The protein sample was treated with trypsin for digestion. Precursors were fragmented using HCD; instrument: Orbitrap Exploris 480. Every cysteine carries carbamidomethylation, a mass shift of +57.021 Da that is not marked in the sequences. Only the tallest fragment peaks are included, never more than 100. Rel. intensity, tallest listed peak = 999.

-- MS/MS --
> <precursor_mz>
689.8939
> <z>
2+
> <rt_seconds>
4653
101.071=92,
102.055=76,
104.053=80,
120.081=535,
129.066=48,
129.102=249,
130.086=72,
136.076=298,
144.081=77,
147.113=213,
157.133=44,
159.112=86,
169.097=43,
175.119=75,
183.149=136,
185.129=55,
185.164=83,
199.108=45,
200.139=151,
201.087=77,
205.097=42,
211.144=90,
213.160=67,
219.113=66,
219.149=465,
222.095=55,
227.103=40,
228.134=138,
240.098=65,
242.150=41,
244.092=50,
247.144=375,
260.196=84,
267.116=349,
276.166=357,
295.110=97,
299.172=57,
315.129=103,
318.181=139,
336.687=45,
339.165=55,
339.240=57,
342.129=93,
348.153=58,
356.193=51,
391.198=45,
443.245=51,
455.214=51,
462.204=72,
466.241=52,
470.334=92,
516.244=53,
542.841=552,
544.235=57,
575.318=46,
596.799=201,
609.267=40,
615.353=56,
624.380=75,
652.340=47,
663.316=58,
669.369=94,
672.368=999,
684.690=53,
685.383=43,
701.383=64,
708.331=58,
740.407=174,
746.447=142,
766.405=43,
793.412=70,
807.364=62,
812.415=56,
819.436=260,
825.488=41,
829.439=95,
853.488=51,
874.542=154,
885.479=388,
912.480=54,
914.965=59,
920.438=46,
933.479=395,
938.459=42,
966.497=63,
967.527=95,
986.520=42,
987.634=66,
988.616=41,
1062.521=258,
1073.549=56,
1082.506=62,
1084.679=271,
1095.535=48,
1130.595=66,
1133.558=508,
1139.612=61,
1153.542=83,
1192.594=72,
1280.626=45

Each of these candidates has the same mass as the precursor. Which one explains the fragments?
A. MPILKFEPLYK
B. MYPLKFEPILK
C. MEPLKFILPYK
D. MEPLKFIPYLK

B
The number of matched b and y ions is 2 for A, 10 for B, 2 for C and 3 for D.

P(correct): 99%
Annotation:
147.113 y(1) +K
260.196 y(2) +L
470.334 y(4) +PI
746.447 y(6) +FE
874.542 y(7) +K
987.634 y(8) +L
1084.679 y(9) +P
542.841 y(9)++
624.380 y(10)++ +Y
295.110 b(2) +MY
129.102 y(1)-H2O
130.086 y(1)-NH3
267.116 a(2)
339.240 int(PLK)
615.353 int(PLKFE)
102.055 immonium E
104.053 immonium M
120.081 immonium F
136.076 immonium Y
Apparently also in the isolation window: VFAENFPIADTR (2+, m/z 690.35): y(1) 175.119, b(2) 247.144, y(2) 276.166, b(3) 318.181, y(5) 575.318, y(6) 672.368, b(6) 708.331, y(7) 819.436, y(8) 933.479, y(9) 1062.521, y(10) 1133.558, y(11) 1280.626